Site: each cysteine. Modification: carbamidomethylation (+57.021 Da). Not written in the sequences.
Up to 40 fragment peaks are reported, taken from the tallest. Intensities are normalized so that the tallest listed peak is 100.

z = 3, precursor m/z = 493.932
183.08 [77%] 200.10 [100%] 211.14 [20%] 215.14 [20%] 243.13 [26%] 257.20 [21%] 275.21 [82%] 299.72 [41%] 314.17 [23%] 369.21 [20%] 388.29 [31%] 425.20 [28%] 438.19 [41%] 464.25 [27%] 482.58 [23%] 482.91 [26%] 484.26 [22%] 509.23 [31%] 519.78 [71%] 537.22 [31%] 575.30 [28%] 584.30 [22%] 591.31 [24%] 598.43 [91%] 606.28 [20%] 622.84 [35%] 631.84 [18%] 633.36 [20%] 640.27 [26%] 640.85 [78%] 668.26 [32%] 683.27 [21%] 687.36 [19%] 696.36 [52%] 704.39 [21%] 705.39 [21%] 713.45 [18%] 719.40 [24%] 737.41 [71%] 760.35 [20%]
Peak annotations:
275.21 → y2
388.29 → y3
598.43 → y5
299.72 → y5²⁺
737.41 → y6
369.21 → y6²⁺
484.26 → y8²⁺
519.78 → y9²⁺
584.30 → y10²⁺
640.85 → y11²⁺
200.10 → b2
257.20 → y2-H2O
719.40 → y6-H2O
575.30 → y10-H2O²⁺
631.84 → y11-H2O²⁺
696.36 → y12-NH3²⁺
183.08 → b2-NH3
425.20 → b4-NH3
211.14 → int(PL)
215.14 → int(LE-CO)
243.13 → int(LE)
314.17 → int(LEA)
Matches:
  AQLEAMVDPLIKK + an aluminium ion in place of three protons (+23.958 Da) (site open) [0.90]
Protein: Iron-sulfur cluster biogenesis chaperone, mitochondrial (CTHT_0033740, G0S5V3); Residues: 337-349

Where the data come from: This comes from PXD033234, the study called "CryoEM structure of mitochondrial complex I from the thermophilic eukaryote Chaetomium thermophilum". Organism: Thermochaetoides thermophila. Conditions of this sample: material: purified mitochondrial complex I. The proteins were cleaved with trypsin. Spectra were recorded on Orbitrap Fusion Lumos using HCD fragmentation.